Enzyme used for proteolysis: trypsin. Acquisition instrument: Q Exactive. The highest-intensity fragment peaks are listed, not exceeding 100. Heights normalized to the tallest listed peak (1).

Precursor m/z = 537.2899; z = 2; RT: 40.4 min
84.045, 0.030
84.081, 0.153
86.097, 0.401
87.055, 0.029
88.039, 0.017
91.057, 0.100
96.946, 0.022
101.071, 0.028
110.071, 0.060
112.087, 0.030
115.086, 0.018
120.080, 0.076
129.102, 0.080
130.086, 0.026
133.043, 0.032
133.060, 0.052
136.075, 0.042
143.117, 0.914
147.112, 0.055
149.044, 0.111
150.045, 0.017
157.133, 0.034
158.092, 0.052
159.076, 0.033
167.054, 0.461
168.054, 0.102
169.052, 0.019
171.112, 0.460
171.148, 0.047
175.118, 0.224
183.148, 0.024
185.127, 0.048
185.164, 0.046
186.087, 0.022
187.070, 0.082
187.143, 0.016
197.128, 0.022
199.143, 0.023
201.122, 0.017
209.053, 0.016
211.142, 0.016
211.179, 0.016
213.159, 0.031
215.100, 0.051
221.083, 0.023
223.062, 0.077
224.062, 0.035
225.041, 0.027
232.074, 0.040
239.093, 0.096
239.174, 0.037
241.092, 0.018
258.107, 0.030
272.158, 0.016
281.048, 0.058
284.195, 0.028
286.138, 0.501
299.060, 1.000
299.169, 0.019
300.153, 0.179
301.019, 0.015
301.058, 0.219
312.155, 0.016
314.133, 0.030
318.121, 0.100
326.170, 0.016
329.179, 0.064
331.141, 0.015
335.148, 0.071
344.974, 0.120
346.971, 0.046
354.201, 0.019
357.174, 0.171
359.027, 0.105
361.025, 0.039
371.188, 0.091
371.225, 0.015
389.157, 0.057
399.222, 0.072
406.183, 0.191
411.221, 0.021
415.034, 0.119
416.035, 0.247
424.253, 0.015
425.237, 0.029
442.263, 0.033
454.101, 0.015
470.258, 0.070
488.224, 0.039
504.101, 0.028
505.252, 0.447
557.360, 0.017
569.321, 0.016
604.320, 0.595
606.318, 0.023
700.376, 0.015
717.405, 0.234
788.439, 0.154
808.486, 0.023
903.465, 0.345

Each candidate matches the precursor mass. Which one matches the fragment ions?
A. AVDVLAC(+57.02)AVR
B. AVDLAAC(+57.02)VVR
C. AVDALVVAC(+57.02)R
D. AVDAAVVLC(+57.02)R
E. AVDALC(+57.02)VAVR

Choose C, AVDALVVAC(+57.02)R.

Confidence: 99%
Assignments: 86.097 = immonium L/I; 88.039 = immonium D; 112.087 = immonium R-NH3; 133.043 = immonium C(cam); 143.117 = a2; 157.133 = int AL-CO; 158.092 = y1-NH3; 159.076 = int DA-CO; 171.112 = b2; 171.148 = int VV-CO; 175.118 = y1; 185.127 = int AL; 185.164 = int LV-CO; 187.070 = int DA; 199.143 = int VV; 213.159 = int LV; 215.100 = int VD; 232.074 = int AC(+57.02); 284.195 = int ALV; 286.138 = b3; 300.153 = int DAL; 318.121 = y2-NH3; 329.179 = a4; 331.141 = int VAC(+57.02); 335.148 = y2; 357.174 = b4; 389.157 = y3-NH3; 399.222 = int VDAL; 406.183 = y3; 442.263 = a5; 470.258 = b5; 488.224 = y4-NH3; 505.252 = y4; 569.321 = b6; 604.320 = y5; 700.376 = y6-NH3; 717.405 = y6; 788.439 = y7; 903.465 = y8